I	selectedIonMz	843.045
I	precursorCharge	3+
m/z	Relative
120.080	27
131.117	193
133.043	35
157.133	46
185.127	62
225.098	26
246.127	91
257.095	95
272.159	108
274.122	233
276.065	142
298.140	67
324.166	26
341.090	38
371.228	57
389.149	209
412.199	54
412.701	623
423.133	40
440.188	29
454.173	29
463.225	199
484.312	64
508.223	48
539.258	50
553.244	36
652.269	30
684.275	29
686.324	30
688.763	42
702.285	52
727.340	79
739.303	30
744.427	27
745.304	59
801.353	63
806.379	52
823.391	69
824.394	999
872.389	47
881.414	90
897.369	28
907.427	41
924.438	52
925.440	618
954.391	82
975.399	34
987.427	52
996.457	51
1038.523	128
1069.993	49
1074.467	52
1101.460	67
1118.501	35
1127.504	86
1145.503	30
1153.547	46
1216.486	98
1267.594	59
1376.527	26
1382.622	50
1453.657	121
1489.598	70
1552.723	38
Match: LC[Carbamidomethyl]DFGSASHVADNDITPY[Phospho]LVSR[Label:13C(6)15N(4)] - secure
Elemental formula: C99[13C]6H162N25[15N]4O39PS | Bonds covered: 17 of 21
Fragment assignments:
  824.394 y6
  412.701 y6^2+
  925.440 y7
  274.122 b2
  389.149 b3
  463.225 y7^2+
  276.065 int(C[Carbamidomethyl]D)
  1038.523 y8
  1453.657 y12
  272.159 y2
  246.127 a2
  1127.504 y20^2+
  727.340 y5
  1489.598 b14
  484.312 y4
  185.127 y1
  1267.594 y10
  745.304 b14^2+
  371.228 y3
  806.379 y6-H2O
  1074.467 b10
  924.438 y16^2+
  996.457 y18^2+
  1382.622 y11
  1069.993 y19^2+
  1153.547 y9
  907.427 y7-H2O
  423.133 int(C[Carbamidomethyl]DF)
  1552.723 y13
  341.090 int(PY[Phospho])
  553.244 int(PY[Phospho]LV)
  1118.501 y20-H2O^2+
  133.043 imm. C(cam)
  975.399 b9
  1145.503 b11
  454.173 int(PY[Phospho]L)
  120.080 imm. F
  225.098 int(SH)
  324.166 int(SHV)

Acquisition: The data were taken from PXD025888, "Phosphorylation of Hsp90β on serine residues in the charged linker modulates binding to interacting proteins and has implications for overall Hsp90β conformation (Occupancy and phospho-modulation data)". The sample was sourced from Homo sapiens. MS instrument: Orbitrap Fusion.